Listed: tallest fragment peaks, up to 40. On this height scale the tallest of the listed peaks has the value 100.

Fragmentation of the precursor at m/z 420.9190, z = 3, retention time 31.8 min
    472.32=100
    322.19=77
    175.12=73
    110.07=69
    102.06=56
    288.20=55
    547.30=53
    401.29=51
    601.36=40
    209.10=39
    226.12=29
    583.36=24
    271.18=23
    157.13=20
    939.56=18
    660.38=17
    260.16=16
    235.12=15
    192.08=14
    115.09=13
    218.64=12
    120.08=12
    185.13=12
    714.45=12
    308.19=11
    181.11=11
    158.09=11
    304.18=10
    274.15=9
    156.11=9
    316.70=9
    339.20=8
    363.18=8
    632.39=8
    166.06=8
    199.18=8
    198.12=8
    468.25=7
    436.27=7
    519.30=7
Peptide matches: {"LAHPQLEALLR": "99%"}
PTMs: none; Chemical formula: C57H97N17O15; Theoretical neutral mass: 1259.7350 Da; Error: +0.1 ppm; Matched intensity: 88%; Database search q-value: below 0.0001; Neutral mass: 1259.735 Da; Order not fixed by the main ion series: L1-A2, P4-Q5
Ions assigned:
m/z 102.06: E immonium
m/z 110.07: H immonium
m/z 157.13: a2
m/z 158.09: y1-17
m/z 175.12: y1
m/z 181.11: internal AH-28
m/z 185.13: b2
m/z 198.12: internal PQ-28
m/z 209.10: internal AH
m/z 226.12: internal PQ
m/z 235.12: internal HP
m/z 271.18: y2-17
m/z 274.15: b5^2
m/z 288.20: y2
m/z 304.18: b3-18
m/z 322.19: b3
m/z 339.20: internal PQL
m/z 363.18: internal HPQ
m/z 401.29: y3
m/z 468.25: internal PQLE
m/z 472.32: y4
m/z 519.30: a5
m/z 547.30: b5
m/z 583.36: y5-18
m/z 601.36: y5
m/z 632.39: a6
m/z 660.38: b6
m/z 714.45: y6
m/z 939.56: y8

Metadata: Biological source: Salmonella enterica subsp. enterica serovar Cerro. Sample details: strain: Cerro 87; material: cell lysate pull-down; medium: LB; treatment: PT-modified DNA probe B12 pull-down. The sample was digested using trypsin. MS/MS acquired on Q Exactive.